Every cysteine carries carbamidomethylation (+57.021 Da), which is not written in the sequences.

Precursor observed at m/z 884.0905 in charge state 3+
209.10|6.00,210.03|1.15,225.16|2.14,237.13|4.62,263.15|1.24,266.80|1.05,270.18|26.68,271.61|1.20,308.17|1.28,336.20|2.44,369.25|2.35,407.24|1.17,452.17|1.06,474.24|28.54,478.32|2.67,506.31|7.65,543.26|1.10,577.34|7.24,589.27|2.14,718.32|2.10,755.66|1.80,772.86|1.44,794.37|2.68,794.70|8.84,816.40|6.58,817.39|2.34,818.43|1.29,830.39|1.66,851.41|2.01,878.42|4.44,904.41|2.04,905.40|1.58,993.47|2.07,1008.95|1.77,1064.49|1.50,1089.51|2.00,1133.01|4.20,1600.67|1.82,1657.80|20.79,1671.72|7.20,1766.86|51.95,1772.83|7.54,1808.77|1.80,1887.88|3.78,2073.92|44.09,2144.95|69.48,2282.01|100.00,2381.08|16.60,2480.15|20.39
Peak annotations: 474.24: y5 | 589.27: y6 +N(+0.98) | 718.32: y7 +E | 817.39: y8 +V | 904.41: y9 +S | 772.86: y16^2 | 1657.80: y17 +L | 1772.83: y18 +D | 1887.88: y19 +D | 1008.95: y20^2 +E | 2073.92: y21 +G | 2144.95: y22 +A | 2282.01: y23 +H | 2381.08: y24 +V | 2480.15: y25 +V | 270.18: b3 +AVV | 369.25: b4 +V | 506.31: b5 +H | 577.34: b6 +A | 878.42: b9 +GED | 993.47: b10 +D | 1133.01: y23-NH3^2 | 478.32: a5 | 209.10: int HA | 237.13: int VH | 308.17: int VHA | 336.20: int VVH | 407.24: int VVHA
Leading candidate: AVVVHAGEDDLGRGGNQASVEN(+0.98)GNAGR
Match probability: 98%
PTMs: deamidation on N22; Elemental formula: C106H172N38O42; Bonds covered: 15 of 26; Neutral mass: 2649.250 Da

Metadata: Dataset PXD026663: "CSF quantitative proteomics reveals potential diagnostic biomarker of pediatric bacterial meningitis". The sample comes from Homo sapiens. The sample: material: cerebrospinal fluid. The enzyme used for digestion was trypsin. Spectra from Q Exactive. The peak lists were processed by MaxQuant, which moves fragments of known charge to their 1+ m/z.